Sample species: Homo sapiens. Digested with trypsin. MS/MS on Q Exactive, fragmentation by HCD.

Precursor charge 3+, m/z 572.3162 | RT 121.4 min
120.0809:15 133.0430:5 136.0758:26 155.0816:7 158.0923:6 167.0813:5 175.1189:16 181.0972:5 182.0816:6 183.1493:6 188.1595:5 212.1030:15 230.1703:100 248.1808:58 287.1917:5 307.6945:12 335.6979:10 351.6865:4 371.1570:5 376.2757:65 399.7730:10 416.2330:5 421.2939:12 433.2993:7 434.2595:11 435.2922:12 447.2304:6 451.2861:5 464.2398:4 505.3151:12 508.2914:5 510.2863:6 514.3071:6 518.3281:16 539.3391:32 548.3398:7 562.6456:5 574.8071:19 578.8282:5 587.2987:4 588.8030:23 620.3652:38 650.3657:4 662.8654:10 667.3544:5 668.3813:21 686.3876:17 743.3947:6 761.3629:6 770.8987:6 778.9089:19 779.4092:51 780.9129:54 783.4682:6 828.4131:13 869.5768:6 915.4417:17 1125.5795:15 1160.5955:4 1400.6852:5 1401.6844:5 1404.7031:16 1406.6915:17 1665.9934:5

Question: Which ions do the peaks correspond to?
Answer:
120.0809	F immonium
133.0430	C(cam) immonium
136.0758	Y immonium
230.1703	intact tag
287.1917	b(1)
335.6979	b(4)-NH3^2
376.2757	y(1)
434.2595	b(2)
539.3391	y(2)
588.8030	b(8)^2
650.3657	y(3)-H2O
668.3813	y(3)
783.4682	b(5)-NH3
828.4131	y(4)
915.4417	y(5)
1125.5795	y(7)

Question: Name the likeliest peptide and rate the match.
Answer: (tmt)-GFRPLSC(cam)EYK(tmt) (confidence 99%)